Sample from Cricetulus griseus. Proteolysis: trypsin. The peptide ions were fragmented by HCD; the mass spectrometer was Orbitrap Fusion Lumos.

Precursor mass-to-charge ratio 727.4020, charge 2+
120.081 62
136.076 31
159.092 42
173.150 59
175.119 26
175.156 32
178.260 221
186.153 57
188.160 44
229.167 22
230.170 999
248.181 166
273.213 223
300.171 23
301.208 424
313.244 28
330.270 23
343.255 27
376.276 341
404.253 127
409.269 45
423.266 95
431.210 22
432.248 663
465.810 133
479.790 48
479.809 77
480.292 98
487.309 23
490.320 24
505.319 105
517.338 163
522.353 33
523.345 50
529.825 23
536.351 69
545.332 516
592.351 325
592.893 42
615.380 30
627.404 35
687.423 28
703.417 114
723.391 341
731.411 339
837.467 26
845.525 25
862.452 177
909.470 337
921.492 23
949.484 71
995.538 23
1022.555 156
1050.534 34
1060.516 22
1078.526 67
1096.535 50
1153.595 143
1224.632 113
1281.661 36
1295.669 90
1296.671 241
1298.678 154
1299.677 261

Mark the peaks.
y1 = 376.28, y2 = 505.32, y3 = 592.35, y4 = 723.39, y5 = 909.47, y6 = 1022.56, y7 = 1153.60, b1 = 301.21, b2 = 432.25, b3 = 545.33, b4 = 731.41, b5 = 862.45, b6 = 949.48, b7 = 1078.53, y2-18 = 487.31, b7-18 = 1060.52, a1 = 273.21, a2 = 404.25, a3 = 517.34, a4 = 703.42, a6 = 921.49, a7 = 1050.53, int LW = 300.17, int MLW = 431.21, imm(W) = 159.09, cleaved tag = 230.17

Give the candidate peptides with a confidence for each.
(tmt)-AMLWMSEK(tmt)
Certainty: high

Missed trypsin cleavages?
It has none.